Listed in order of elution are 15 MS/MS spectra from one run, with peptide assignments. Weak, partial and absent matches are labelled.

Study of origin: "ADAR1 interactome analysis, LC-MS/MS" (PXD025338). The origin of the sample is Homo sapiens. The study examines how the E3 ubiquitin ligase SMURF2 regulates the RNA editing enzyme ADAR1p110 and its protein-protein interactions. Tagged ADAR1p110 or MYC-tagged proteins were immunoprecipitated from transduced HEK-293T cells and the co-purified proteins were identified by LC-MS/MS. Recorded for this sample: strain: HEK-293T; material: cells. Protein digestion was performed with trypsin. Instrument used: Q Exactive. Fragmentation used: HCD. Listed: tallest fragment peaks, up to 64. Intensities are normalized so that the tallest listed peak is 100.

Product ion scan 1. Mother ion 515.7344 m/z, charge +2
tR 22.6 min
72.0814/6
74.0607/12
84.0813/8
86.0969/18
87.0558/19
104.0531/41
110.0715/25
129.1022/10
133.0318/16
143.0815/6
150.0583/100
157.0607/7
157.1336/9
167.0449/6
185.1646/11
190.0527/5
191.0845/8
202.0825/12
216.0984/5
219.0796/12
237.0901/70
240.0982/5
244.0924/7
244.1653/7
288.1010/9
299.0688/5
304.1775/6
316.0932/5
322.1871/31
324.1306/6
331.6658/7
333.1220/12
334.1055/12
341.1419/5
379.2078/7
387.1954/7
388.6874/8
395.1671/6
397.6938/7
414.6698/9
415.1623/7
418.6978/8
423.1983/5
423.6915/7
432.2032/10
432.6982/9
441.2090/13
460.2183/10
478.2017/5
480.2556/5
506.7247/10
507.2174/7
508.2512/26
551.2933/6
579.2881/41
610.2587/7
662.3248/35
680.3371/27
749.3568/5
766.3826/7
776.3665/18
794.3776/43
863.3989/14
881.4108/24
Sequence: ALHGEATNSM (0.99)
Precursor mass error: -0.7 ppm
Protein match: Double-stranded RNA-specific adenosine deaminase (ADAR, P55265)
Fragment assignments:
ion	m/z
y1	150.06
y2	237.09
b8	794.38
imm M	104.05
b6	579.29
b7-H2O	662.32
b3	322.19
b7	680.34
b5	508.25
imm H	110.07
b9	881.41
imm N	87.06
imm L/I	86.10
b8-H2O	776.37
b9-H2O	863.40
b9++	441.21
y3-H2O	333.12
y2-H2O	219.08
y3-NH3	334.11
imm T	74.06
int(NS)	202.08
b9-H2O++	432.20
parent-H2O++	506.72
y8-H2O++	414.67
a2	157.13
b9-NH3++	432.70
b8-H2O++	388.69
b4	379.21
parent-NH3++	507.22
a8	766.38
y8-NH3++	415.16
b8++	397.69
b7-H2O++	331.67
int(HGEA)	395.17
b3-H2O	304.18
int(HGE)	324.13
a6	551.29
int(TN)	216.10
a5	480.26

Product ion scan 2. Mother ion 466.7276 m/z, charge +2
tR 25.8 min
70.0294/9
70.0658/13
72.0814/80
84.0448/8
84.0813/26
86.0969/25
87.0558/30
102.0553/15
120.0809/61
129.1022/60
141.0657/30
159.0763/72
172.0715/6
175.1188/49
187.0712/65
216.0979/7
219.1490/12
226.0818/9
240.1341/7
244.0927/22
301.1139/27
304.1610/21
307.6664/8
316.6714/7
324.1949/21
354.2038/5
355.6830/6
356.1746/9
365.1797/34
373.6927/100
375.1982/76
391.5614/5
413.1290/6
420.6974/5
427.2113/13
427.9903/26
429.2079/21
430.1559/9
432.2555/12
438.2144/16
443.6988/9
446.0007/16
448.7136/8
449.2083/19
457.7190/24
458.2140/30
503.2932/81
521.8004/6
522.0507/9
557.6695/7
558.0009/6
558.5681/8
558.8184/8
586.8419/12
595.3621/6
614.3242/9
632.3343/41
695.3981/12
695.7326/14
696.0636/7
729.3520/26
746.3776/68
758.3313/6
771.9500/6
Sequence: GENEKAER (0.99)
Precursor mass error: +5.1 ppm
Protein match: Double-stranded RNA-specific adenosine deaminase (ADAR, P55265)
Fragment assignments:
ion	m/z
y6++	373.69
y4	503.29
y3	375.20
a2	159.08
y6	746.38
b2	187.07
y1	175.12
y5	632.33
y6-NH3++	365.18
imm N	87.06
parent-NH3++	458.21
b3	301.11
y6-NH3	729.35
imm K-NH3	84.08
parent-H2O++	457.72
int(EN)	244.09
y7-H2O++	429.21
y2	304.16
y7++	438.21
imm E	102.06
b4	430.16
int(EN-H2O)	226.08
y5-H2O	614.32
y5-H2O++	307.67
imm E-H2O	84.04
int(EN-CO)	216.10
y5++	316.67
b4-NH3	413.13
b7	758.33

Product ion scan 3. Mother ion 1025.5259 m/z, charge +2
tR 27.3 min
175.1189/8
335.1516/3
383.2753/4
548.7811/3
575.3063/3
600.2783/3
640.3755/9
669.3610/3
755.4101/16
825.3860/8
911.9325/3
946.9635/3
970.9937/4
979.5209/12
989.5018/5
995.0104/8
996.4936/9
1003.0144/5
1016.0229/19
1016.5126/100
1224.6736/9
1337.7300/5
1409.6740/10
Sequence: ILRQELSQQQPQAGHC[Carbamidomethyl]R isolated at M+1 (0.90)
Protein match: E3 ubiquitin-protein ligase SMURF2 (SMURF2, Q9HAU4)
Fragment assignments:
ion	m/z
parent-NH3++	1016.51
parent-H2O++	1016.02
y12	1409.67
b5	640.38
b10	1224.67
y1	175.12
y7	825.39
b3	383.28
y15++	911.93
y5	600.28
y2	335.15

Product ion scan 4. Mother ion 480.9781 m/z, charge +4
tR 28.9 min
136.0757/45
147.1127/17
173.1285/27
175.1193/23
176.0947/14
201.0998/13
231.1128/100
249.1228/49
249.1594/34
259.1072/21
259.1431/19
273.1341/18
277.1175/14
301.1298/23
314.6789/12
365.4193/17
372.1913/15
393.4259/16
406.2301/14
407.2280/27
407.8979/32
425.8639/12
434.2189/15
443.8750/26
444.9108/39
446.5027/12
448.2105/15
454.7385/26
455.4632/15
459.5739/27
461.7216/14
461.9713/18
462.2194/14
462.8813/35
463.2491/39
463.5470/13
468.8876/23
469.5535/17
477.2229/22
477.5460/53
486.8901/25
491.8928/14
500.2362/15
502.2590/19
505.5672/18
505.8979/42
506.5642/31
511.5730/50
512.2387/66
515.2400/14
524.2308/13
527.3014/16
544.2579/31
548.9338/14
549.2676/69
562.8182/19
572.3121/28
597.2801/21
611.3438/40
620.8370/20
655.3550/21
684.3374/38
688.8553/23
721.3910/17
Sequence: EFIQEPAKNRPGPQTR with an iron(III) ion in place of three protons (+52.911 Da); the site is not settled (0.90)
Protein match: Protein arginine N-methyltransferase 5 (PRMT5, O14744)
Fragment assignments:
ion	m/z
a2	249.12
y11++	611.34
y8++	463.25
y11+++	407.90
b13+++	506.56
y8-NH3++	454.74
y1	175.12
b2-H2O	259.11
y6	655.36
y2-NH3	259.14
y10++	562.82
y9++	527.30
b3-H2O	372.19
b2	277.12
y7++	406.23
y14+++	548.93

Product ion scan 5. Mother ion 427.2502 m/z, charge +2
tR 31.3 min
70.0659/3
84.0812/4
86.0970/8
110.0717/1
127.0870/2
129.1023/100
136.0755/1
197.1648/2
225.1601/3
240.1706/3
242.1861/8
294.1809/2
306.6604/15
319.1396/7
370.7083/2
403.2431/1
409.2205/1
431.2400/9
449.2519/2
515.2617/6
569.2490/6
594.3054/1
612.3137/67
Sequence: LKPPVHY (0.98)
Precursor mass error: +0.1 ppm
Protein match: Double-stranded RNA-specific adenosine deaminase (ADAR, P55265)
Fragment assignments:
ion	m/z
y5	612.31
y5++	306.66
int(PPVH)	431.24
b2	242.19
imm L/I	86.10
y2	319.14
y4	515.26
imm K-NH3	84.08
imm P	70.07
b2-NH3	225.16
y6++	370.71
int(PPV)	294.18
imm H	110.07
imm Y	136.08

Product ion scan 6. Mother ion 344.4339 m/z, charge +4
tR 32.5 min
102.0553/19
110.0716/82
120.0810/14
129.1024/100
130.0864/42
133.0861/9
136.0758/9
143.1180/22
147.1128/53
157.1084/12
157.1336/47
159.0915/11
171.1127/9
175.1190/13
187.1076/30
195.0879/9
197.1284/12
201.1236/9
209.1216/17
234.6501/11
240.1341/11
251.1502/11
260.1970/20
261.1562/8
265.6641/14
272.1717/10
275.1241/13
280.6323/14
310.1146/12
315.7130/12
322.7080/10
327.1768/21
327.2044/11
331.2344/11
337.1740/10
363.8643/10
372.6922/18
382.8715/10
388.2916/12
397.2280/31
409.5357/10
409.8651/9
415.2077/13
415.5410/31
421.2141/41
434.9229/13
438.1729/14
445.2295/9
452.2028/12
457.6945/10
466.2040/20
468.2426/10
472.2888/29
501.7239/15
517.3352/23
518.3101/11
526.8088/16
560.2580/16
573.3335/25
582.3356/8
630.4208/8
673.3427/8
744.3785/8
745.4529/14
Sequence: LN[Deamidated]GHQLENHALK (0.90)
Precursor mass error: +1.0 ppm
Protein match: Insulin-like growth factor 2 mRNA-binding protein 1 (IGF2BP1, Q9NZI8)
Fragment assignments:
ion	m/z
y1-H2O	129.10
imm H	110.07
y1	147.11
y1-NH3	130.09
y11+++	421.21
y2	260.20
imm E	102.06
int(N[Deamidated]GHQ)	438.17
int(N[Deamidated]GH)	310.11
y3	331.23
y4++	234.65
y10+++	382.87
y9+++	363.86
a2	201.12
y5	582.34

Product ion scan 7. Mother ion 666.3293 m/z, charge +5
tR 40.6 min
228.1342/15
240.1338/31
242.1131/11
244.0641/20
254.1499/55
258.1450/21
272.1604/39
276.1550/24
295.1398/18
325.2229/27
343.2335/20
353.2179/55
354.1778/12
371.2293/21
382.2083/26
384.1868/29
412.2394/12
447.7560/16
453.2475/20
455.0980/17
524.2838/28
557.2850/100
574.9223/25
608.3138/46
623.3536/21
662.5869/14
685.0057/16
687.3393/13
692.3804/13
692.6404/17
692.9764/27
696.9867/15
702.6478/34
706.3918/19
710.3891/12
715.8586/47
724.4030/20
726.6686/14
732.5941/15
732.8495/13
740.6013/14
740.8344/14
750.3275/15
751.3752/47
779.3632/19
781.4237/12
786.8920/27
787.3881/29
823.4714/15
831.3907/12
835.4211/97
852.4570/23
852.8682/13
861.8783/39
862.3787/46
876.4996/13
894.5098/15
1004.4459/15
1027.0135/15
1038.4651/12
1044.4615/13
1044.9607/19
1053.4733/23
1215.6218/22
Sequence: unassigned

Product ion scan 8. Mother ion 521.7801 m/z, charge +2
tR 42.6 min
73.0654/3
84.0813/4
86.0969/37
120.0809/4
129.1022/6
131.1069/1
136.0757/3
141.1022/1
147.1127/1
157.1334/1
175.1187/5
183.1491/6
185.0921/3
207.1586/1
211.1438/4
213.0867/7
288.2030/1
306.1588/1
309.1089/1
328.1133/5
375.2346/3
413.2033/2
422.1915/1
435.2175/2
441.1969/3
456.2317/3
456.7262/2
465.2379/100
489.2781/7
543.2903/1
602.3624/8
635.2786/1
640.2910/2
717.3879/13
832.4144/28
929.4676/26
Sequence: IPDDLNSIR (0.99)
Precursor mass error: +0.2 ppm
Protein match: Double-stranded RNA-specific adenosine deaminase (ADAR, P55265)
Fragment assignments:
ion	m/z
y8++	465.24
imm L/I	86.10
y7	832.41
y8	929.47
y6	717.39
y5	602.36
y4	489.28
int(PD)	213.09
a2	183.15
int(PDD)	328.11
y1	175.12
b2	211.14
y8-H2O++	456.23
int(PD-CO)	185.09
y3	375.23
b4	441.20
y8-NH3++	456.73
a4	413.20
y2	288.20

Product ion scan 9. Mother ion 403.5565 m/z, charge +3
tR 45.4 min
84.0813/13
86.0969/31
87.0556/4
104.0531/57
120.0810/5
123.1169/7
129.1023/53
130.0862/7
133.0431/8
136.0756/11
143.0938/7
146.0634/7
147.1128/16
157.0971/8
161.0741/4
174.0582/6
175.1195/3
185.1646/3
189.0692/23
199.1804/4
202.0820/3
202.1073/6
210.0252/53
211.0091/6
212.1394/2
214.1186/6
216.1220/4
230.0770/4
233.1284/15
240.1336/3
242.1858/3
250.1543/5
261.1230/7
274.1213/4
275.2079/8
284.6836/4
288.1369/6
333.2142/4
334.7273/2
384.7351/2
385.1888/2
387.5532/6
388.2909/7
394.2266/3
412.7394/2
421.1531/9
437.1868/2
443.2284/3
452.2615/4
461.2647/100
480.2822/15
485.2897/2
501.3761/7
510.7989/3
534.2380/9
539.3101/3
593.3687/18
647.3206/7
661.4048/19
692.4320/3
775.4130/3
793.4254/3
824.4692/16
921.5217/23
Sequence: MGVPYCIIKGK (0.98)
Precursor mass error: +1.6 ppm
Protein match: Large ribosomal subunit protein eL8 (RPL7A, P62424)
Fragment assignments:
ion	m/z
y8++	461.26
imm M	104.05
y1-H2O	129.10
imm L/I	86.10
y8	921.52
b2	189.07
y6	661.40
y1	147.11
y7	824.47
int(PY-CO)	233.13
imm K-NH3	84.08
imm Y	136.08
int(GV)	157.10
int(PY)	261.12
y1-NH3	130.09
b3	288.14
a2	161.07
int(IK)	242.19
y9++	510.80
y10++	539.31
b4	385.19
y7++	412.74

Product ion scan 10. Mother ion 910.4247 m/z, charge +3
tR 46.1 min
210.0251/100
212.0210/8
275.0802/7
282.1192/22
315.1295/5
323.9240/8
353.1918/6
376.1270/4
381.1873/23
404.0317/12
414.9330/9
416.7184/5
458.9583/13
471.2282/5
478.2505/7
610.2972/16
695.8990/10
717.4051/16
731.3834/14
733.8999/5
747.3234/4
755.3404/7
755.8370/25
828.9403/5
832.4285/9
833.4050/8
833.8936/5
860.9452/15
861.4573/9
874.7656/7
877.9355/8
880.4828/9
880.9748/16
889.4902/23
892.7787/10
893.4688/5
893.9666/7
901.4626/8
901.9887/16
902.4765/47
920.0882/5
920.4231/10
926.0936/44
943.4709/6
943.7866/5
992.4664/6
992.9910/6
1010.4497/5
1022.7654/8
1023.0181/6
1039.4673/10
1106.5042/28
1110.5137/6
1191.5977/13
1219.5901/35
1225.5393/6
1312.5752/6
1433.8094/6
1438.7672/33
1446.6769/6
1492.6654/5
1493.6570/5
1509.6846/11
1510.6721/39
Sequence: RNAEFLTC[Carbamidomethyl]NIPTSN[Deamidated]ASNNM[Oxidation]VTTEK (0.90)
Precursor mass error: +3.3 ppm
Protein match: Double-stranded RNA-specific adenosine deaminase (ADAR, P55265)
Fragment assignments:
ion	m/z
y14	1510.67
b10	1219.59
b9	1106.50
y14++	755.84
b10++	610.30
b6	731.38
a10	1191.60
y9	1039.47
b7	832.43
y4	478.25
y11	1225.54
b8	992.47
y10	1110.51
y14-CH4SO	1446.68
y12	1312.58
int(NAE)	315.13
b4	471.23
b7++	416.72
y14-NH3	1493.66
y14-H2O	1492.67
int(TC[Carbamidomethyl]N)	376.13
y14-NH3++	747.32

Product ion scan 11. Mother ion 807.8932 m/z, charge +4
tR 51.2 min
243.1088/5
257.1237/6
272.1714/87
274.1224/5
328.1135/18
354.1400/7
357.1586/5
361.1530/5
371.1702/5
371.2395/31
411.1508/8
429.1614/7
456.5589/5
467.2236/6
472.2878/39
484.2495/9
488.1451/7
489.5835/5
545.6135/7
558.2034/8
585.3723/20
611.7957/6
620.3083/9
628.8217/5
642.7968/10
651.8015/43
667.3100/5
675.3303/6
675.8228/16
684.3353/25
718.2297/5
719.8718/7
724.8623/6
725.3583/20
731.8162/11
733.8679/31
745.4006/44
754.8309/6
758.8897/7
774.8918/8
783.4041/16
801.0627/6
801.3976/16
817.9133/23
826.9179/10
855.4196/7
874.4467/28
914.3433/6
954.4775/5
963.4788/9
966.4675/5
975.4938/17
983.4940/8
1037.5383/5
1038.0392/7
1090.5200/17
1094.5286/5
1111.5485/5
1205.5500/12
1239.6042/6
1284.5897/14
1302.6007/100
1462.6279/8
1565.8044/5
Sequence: QNQLKDQQQQQVVSLC[Carbamidomethyl]PDDTEC[Carbamidomethyl]LTVPR isolated at M+1 (0.99)
Protein match: E3 ubiquitin-protein ligase SMURF2 (SMURF2, Q9HAU4)
Fragment assignments:
ion	m/z
y11	1302.60
y2	272.17
y6	745.40
y11++	651.80
y4	472.29
y3	371.24
b12++	733.87
y7	874.45
b11++	684.34
b14-H2O++	817.91
b12-NH3++	725.36
y5	585.37
int(PDD)	328.11
y9	1090.52
y8	975.49
b13++	783.40
b11-NH3++	675.82
y11-H2O	1284.59
y10	1205.55
y12++	731.82
b14++	826.92
y11-H2O++	642.80
b10++	620.31
b16++	963.48
b4	484.25
b13-NH3++	774.89
b8	983.49
y12	1462.63
int(PDDTE)	558.20
b3-NH3	354.14
int(C[Carbamidomethyl]PDD)	488.15
int(PDDT)	429.16
int(QQ)	257.12
b12-H2O++	724.86
b4-NH3	467.22
b10	1239.60
b10-NH3++	611.80
b11-H2O++	675.33
b13	1565.80
b3	371.17
b9	1111.55
b8-NH3	966.47
b16-H2O++	954.48
int(PDDTEC[Carbamidomethyl])	718.23
int(LC[Carbamidomethyl])	274.12
b9-NH3	1094.53
b2	243.11
int(SLC[Carbamidomethyl])	361.15

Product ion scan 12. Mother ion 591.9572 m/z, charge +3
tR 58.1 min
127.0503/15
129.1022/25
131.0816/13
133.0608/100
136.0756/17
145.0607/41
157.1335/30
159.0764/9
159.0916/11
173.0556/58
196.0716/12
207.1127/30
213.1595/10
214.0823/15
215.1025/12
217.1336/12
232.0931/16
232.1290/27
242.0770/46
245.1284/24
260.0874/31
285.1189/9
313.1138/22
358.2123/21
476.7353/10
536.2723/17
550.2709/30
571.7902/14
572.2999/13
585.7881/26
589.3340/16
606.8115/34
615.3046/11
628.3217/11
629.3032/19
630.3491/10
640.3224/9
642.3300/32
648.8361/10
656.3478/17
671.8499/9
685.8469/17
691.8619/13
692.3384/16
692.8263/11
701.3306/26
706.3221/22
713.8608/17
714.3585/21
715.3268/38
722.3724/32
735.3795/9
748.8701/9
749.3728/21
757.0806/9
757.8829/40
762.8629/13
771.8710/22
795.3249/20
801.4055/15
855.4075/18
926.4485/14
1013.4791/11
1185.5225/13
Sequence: DGSAFEDGLRHPFIVN (0.99)
Precursor mass error: +0.9 ppm
Protein match: Double-stranded RNA-specific adenosine deaminase (ADAR, P55265)
Fragment assignments:
ion	m/z
y1	133.06
b2	173.06
b3-H2O	242.08
a2	145.06
y13++	757.88
b13++	715.33
y12++	722.37
b3	260.09
y2	232.13
int(PF)	245.13
b4-H2O	313.11
b13-H2O++	706.32
b14++	771.87
y13-NH3++	749.37
int(PFI)	358.21
y12-NH3++ isotope	714.36
y12-NH3++	713.86
a3	232.09
y5	589.33
y14++	801.41
int(SA-CO)	131.08
b14-H2O++	762.86
b11	1185.52
y2-NH3	215.10
int(PF-CO)	217.13
y11++	648.84
int(IV)	213.16
y11-NH3++	640.32
int(SA)	159.08

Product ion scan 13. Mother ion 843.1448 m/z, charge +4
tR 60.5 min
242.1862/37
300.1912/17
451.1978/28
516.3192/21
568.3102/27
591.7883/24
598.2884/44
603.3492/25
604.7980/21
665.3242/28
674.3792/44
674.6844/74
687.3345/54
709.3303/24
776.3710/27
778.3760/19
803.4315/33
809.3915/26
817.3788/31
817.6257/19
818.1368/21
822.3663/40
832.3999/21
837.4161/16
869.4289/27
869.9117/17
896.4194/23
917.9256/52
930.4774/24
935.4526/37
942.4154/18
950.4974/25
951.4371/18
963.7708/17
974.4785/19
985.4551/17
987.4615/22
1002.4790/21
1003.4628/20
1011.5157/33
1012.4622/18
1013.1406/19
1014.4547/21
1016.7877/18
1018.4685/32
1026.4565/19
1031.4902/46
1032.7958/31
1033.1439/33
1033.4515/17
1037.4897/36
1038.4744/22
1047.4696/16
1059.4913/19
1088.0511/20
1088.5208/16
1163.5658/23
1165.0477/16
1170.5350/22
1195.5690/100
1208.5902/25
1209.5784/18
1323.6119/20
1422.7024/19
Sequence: no confident match

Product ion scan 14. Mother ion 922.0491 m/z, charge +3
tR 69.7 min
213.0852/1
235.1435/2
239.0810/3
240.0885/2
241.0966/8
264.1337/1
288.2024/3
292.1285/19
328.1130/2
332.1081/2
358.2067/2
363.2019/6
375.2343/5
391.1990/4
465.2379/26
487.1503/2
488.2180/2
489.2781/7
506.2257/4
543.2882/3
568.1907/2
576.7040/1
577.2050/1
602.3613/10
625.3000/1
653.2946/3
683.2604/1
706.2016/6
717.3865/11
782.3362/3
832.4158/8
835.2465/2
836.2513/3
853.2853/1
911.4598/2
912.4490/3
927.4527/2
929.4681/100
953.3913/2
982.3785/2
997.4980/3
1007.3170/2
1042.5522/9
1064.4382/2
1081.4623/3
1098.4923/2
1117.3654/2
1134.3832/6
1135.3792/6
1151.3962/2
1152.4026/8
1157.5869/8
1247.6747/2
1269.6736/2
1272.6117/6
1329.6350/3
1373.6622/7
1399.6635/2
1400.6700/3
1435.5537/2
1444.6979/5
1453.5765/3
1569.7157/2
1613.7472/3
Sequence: AGYVDFENGQWATDDIPDDLNSIR with an iron(III) ion in place of three protons (+52.911 Da); the site is not settled (0.90)
Protein match: Double-stranded RNA-specific adenosine deaminase (ADAR, P55265)
Fragment assignments:
ion	m/z
y8	929.47
y8++	465.24
b3	292.13
y6	717.39
y5	602.36
y9	1042.55
y10	1157.59
y7	832.42
y4	489.28
y12	1373.66
b10 isotope	1135.38
b10	1134.38
y11	1272.61
a4	363.20
y3	375.23
y13	1444.70
b4	391.20
b5	506.23
y2	288.20
y14-NH3	1613.75
y8-NH3	912.45
b6	653.29
b7	835.25
y8-H2O	911.46
int(TDD)	332.11
int(PDD)	328.11
y3-NH3	358.21
b5-H2O	488.22
int(PD)	213.09
a3	264.13
a6	625.30

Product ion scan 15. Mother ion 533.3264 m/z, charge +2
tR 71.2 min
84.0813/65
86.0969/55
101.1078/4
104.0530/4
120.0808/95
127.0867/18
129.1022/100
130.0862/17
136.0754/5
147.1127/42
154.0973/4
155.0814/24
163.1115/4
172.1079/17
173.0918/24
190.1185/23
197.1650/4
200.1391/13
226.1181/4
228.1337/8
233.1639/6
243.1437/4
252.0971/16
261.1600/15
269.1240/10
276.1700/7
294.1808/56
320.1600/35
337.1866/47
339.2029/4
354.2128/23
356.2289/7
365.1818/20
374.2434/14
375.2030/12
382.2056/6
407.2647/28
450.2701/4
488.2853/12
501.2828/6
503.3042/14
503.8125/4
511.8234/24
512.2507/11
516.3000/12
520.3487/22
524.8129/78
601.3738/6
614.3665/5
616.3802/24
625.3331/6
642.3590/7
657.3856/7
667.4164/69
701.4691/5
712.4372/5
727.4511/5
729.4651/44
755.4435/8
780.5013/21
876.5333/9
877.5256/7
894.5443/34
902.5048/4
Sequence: [Carbamyl]-KNIFLLFK (0.90)
Precursor mass error: -0.0 ppm
Protein match: Double-stranded RNA-specific adenosine deaminase (ADAR, P55265)
Fragment assignments:
ion	m/z
y1-H2O	129.10
imm F	120.08
parent-NH3++	524.81
y5	667.42
imm K-NH3	84.08
y2	294.18
imm L/I	86.10
y1	147.11
y7	894.54
y3	407.26
y4	520.35
y6	780.50
y1-NH3	130.09
b1	172.11
int(IF)	261.16
int(IFL)	374.24
int(NI-CO)	200.14
int(NIFL)	488.29
int(NIF)	375.20
b2-NH3	269.12
int(NI)	228.13
b6-NH3	755.44
b5-NH3	642.36
y7-NH3	877.53
y2-H2O	276.17
b3-NH3	382.21
int(IF-CO)	233.16
b7-NH3	902.50
imm K	101.11